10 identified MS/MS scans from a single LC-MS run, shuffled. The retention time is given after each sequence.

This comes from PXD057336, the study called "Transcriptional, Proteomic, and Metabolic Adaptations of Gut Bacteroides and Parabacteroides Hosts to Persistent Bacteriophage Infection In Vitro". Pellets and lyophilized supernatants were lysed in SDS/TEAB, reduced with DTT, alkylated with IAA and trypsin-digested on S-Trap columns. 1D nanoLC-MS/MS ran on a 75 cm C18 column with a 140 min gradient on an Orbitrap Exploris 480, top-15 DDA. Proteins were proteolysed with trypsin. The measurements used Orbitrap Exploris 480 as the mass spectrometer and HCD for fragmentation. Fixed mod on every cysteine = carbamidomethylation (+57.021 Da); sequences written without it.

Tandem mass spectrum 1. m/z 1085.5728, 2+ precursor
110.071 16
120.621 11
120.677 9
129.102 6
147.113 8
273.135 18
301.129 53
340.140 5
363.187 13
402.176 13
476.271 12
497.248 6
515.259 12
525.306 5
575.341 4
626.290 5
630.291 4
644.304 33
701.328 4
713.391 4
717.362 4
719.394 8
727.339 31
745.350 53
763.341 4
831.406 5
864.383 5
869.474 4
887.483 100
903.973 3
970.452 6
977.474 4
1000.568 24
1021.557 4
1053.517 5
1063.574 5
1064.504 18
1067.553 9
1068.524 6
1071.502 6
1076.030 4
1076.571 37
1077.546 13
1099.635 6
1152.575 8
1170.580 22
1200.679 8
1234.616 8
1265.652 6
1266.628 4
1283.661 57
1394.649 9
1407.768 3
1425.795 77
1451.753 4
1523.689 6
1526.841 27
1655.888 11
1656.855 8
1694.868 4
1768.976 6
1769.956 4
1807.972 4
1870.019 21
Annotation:
147.11  y1 +K
363.19  y3 +SE
476.27  y4 +L
575.34  y5 +V
719.39  y7 +GS
887.48  y9 +PA
1000.57  y10 +I
1099.64  y11 +V
1200.68  y12 +T
1425.80  y14 +PQ
1526.84  y15 +T
1655.89  y16 +E
1768.98  y17 +L
1870.02  y18 +T
301.13  b2 +HY
402.18  b3 +T
515.26  b4 +L
644.30  b5 +E
745.35  b6 +T
970.45  b8 +PQ
1071.50  b9 +T
1170.58  b10 +V
1283.66  b11 +I
1451.75  b13 +PA
1694.87  b16 +GSV
1807.97  b17 +L
129.10  y1-H2O
869.47  y9-H2O
1407.77  y14-H2O
497.25  b4-H2O
626.29  b5-H2O
727.34  b6-H2O
1152.58  b10-H2O
1265.65  b11-H2O
1266.63  b11-NH3
273.14  a2
1076.57  p-H2O++
525.31  int(PAGSVL)
110.07  imm H
Assignment: HYTLETPQTVIPAGSVLSEK
Est. probability: 0.99
RT (min): 78.2

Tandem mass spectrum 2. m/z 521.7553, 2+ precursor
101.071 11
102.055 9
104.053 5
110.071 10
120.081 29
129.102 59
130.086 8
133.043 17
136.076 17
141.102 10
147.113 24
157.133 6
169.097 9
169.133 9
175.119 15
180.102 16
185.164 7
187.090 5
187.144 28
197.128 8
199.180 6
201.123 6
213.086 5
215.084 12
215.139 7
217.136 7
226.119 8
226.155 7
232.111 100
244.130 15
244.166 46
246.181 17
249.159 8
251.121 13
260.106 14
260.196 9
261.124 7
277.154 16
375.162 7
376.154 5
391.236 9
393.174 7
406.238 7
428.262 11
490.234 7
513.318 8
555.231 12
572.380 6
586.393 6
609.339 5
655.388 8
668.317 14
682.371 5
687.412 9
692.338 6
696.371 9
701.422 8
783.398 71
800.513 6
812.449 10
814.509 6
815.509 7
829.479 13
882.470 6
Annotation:
147.11  y1 +K
244.17  y2 +P
391.24  y3 +F
609.34  y5 +AF
696.37  y6 +S
783.40  y7 +S
882.47  y8 +V
260.11  b2 +CV
129.10  y1-H2O
130.09  y1-NH3
226.16  y2-H2O
133.04  a1
232.11  a2
393.17  int(SSAF)
120.08  imm F
Assignment: CVSSAFFPK
Est. probability: 0.99
RT (min): 59.4

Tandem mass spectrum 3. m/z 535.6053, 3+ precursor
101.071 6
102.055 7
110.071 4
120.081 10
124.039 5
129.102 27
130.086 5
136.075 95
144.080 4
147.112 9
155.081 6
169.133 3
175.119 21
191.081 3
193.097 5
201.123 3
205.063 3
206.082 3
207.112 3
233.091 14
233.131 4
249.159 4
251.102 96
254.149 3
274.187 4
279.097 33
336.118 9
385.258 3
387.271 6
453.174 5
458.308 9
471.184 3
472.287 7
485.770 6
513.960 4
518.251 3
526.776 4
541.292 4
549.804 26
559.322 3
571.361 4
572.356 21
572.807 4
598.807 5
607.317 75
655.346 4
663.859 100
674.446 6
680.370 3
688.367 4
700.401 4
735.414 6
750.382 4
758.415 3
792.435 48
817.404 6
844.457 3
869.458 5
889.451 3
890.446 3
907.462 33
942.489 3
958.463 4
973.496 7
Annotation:
175.12  y1 +R
385.26  y3 +PL
472.29  y4 +S
571.36  y5 +V
700.40  y6 +E
485.77  y8++ +NR
549.80  y9++ +Q
607.32  y10++ +D
663.86  y11++ +I
279.10  b2 +DY
541.29  y9-NH3++
598.81  y10-NH3++
655.35  y11-NH3++
251.10  a2
101.07  imm Q
102.06  imm E
136.08  imm Y
Assignment: DYIDQNREVSPLR
Est. probability: 0.99
RT (min): 55.0

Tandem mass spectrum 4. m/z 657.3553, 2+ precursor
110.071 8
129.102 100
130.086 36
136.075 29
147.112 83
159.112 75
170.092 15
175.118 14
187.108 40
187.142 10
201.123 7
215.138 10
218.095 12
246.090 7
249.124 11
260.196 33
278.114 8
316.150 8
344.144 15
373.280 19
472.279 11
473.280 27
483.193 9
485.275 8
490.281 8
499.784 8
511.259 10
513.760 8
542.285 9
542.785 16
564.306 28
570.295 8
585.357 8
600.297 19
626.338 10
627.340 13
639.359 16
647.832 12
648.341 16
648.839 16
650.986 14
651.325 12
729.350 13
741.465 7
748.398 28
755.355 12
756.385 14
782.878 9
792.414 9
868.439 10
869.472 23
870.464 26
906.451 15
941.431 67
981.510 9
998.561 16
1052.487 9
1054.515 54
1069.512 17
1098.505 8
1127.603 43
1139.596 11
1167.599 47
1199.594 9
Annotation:
147.11  y1 +K
260.20  y2 +L
373.28  y3 +I
585.36  y5 +PD
741.47  y6 +R
998.56  y8 +EQ
499.78  y8++
1127.60  y9 +E
564.31  y9++
187.11  b2 +SV
316.15  b3 +E
729.35  b6 +EQR
941.43  b8 +PD
1054.52  b9 +I
1167.60  b10 +L
129.10  y1-H2O
130.09  y1-NH3
159.11  a2
648.84  p-NH3++
511.26  int(EQRP)
Assignment: SVEEQRPDILK
Est. probability: 0.99
RT (min): 45.0

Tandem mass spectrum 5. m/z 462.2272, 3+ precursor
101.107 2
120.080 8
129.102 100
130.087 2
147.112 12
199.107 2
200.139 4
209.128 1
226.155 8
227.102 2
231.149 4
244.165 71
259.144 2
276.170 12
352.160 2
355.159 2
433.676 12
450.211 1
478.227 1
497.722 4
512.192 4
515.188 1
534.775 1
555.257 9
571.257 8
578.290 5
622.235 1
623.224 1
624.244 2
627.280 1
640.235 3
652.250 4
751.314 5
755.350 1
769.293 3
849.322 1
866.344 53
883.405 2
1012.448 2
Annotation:
147.11  y1 +K
244.17  y2 +P
755.35  y6
883.41  y7 +Q
1012.45  y8 +E
555.26  y9++ +P
276.17  b2 +FK
571.26  b9++
129.10  y1-H2O
130.09  y1-NH3
226.16  y2-H2O
578.29  y5-NH3
497.72  y8-H2O++
259.14  b2-NH3
352.16  int(HVD)
355.16  int(PEQ)
512.19  int(CHVD)
515.19  int(PEQC)
652.25  int(PEQCH)
751.31  int(PEQCHV)
101.11  imm K
120.08  imm F
Assignment: FKPEQCHVDPK
Est. probability: 0.99
RT (min): 34.5

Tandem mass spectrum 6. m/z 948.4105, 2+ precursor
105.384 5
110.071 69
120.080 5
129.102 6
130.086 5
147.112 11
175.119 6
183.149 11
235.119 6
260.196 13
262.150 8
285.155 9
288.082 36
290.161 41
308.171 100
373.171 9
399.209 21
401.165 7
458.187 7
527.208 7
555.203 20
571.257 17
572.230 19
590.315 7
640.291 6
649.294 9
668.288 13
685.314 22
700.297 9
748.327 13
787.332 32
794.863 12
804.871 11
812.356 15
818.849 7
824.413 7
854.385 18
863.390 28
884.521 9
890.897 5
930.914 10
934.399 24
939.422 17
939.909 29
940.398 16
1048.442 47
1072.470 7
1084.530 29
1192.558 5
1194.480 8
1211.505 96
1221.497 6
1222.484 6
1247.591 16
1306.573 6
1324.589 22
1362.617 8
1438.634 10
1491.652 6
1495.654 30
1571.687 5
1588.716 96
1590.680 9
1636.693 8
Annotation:
175.12  y1 +R
262.15  y2 +S
399.21  y3 +H
571.26  y5 +GD
700.30  y6 +E
787.33  y7 +S
934.40  y8 +F
1048.44  y9 +N
1211.51  y10 +Y
1324.59  y11 +I
1438.63  y12 +N
1495.65  y13 +G
748.33  y13++
804.87  y14++ +I
890.90  y16++ +GD
288.08  b3 +DGD
401.17  b4 +I
458.19  b5 +G
572.23  b6 +N
685.31  b7 +I
1194.48  y10-NH3
1306.57  y11-H2O
555.20  b6-NH3
668.29  b7-NH3
373.17  a4
285.16  int(IGN)
110.07  imm H
120.08  imm F
Assignment: DGDIGNIYNFSEGDHSR
Est. probability: 0.99
Probable second peptide in the scan: GIHPEDYPYSFSNEIK [z=2] - y1 147.11, y2 260.20, b3 308.17, y5 590.32, b6 649.29, b7 812.36, y7 824.41, b9 1072.47, y9 1084.53, y10 1247.59, y11 1362.62, y12 1491.65, y13 1588.72, b14 1636.69
RT (min): 66.3

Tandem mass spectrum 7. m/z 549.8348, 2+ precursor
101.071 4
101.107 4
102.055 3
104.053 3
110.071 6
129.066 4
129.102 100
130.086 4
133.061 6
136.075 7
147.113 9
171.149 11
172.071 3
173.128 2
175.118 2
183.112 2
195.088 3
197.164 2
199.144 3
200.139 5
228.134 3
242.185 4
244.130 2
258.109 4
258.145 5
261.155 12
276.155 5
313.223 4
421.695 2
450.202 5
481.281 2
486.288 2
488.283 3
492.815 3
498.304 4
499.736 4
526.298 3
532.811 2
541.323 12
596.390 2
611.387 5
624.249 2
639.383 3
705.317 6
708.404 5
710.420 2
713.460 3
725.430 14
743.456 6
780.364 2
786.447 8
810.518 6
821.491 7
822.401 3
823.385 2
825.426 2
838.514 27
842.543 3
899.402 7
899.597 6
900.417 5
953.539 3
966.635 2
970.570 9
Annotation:
133.06  y1 +N
261.16  y2 +K
488.28  y4 +NI
786.45  y7 +GQL
970.57  y9 +AL
200.14  b2 +KA
313.22  b3 +L
498.30  b5 +GQ
611.39  b6 +L
725.43  b7 +N
838.51  b8 +I
244.13  y2-NH3
953.54  y9-NH3
183.11  b2-NH3
481.28  b5-NH3
708.40  b7-NH3
821.49  b8-NH3
101.11  a1
810.52  a8
541.32  p-NH3++
101.07  imm Q
Assignment: KALGQLNIKN
Est. probability: 0.99
RT (min): 41.9

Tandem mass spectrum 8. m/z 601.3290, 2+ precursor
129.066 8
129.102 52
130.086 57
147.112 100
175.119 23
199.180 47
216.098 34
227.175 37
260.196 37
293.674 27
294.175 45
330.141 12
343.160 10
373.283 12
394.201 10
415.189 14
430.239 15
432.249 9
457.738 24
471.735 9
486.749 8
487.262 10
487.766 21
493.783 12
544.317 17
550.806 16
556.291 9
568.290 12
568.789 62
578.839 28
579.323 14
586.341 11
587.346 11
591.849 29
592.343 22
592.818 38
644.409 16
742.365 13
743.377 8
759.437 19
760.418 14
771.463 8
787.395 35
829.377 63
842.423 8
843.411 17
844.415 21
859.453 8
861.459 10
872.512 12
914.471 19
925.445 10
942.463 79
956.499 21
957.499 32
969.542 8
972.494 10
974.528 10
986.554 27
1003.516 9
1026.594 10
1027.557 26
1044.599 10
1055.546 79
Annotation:
147.11  y1 +K
260.20  y2 +I
373.28  y3 +I
644.41  y5 +RD
759.44  y6 +D
872.51  y7 +I
986.55  y8 +N
493.78  y8++
550.81  y9++ +N
216.10  b2 +TN
330.14  b3 +N
829.38  b7
415.19  b7++
942.46  b8 +I
471.74  b8++
1055.55  b9 +I
129.10  y1-H2O
130.09  y1-NH3
969.54  y8-NH3
914.47  a8
1027.56  a9
592.82  p-NH3++
199.18  int(II-CO)
227.18  int(II)
343.16  int(NID)
Assignment: TNNIDRDIIK
Est. probability: 0.99
RT (min): 43.0

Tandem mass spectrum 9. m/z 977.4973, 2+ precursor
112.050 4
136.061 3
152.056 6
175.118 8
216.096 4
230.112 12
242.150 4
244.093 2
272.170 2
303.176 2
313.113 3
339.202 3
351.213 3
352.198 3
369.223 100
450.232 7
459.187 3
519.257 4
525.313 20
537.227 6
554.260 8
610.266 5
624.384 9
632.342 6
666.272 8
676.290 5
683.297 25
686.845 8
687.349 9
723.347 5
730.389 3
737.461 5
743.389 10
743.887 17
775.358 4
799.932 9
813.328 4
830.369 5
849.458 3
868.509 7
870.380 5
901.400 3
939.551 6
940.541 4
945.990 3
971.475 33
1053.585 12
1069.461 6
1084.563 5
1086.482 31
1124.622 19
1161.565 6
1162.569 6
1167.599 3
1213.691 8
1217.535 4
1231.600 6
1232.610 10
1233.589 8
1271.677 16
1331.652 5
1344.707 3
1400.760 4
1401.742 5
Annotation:
175.12  y1 +R
272.17  y2 +P
369.22  y3 +P
525.31  y5 +GV
624.38  y6 +V
737.46  y7 +L
868.51  y8 +M
939.55  y9 +A
1053.59  y10 +N
1124.62  y11 +A
1271.68  y12 +F
1400.76  y13 +E
554.26  b5
683.30  b6 +E
830.37  b7 +F
901.40  b8 +A
1086.48  b10 +NA
1217.54  b11 +M
351.21  y3-H2O
352.20  y3-NH3
537.23  b5-NH3
666.27  b6-NH3
813.33  b7-NH3
1069.46  b10-NH3
216.10  int(TN)
244.09  int(NE)
Assignment: [Gln->pyro-Glu]-QITNNEFANAMLVGVPPR
Est. probability: 0.99
RT (min): 116.0

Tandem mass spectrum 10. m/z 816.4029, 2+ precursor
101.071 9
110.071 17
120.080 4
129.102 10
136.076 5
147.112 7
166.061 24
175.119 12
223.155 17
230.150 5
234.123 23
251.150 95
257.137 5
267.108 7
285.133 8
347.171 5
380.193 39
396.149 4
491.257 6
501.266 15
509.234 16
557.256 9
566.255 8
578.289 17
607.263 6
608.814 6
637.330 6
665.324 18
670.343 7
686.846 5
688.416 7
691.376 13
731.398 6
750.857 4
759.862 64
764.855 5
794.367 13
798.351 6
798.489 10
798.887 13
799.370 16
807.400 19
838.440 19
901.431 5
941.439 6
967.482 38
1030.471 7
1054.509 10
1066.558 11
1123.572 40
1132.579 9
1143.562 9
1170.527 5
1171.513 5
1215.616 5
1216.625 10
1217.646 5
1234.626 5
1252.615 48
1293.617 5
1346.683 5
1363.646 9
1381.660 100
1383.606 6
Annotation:
175.12  y1 +R
491.26  y5
578.29  y6 +S
691.38  y7 +L
838.44  y8 +F
967.48  y9 +E
1066.56  y10 +V
1123.57  y11 +G
1252.62  y12 +E
1381.66  y13 +E
759.86  y14++ +H
251.15  b2 +LH
380.19  b3 +E
509.23  b4 +E
566.26  b5 +G
665.32  b6 +V
794.37  b7 +E
941.44  b8 +F
1054.51  b9 +L
1363.65  y13-H2O
750.86  y14-H2O++
223.16  a2
637.33  a6
807.40  p-H2O++
267.11  int(HE)
396.15  int(HEE)
110.07  imm H
120.08  imm F
Assignment: LHEEGVEFLSTGGTR
Est. probability: 0.99
RT (min): 57.7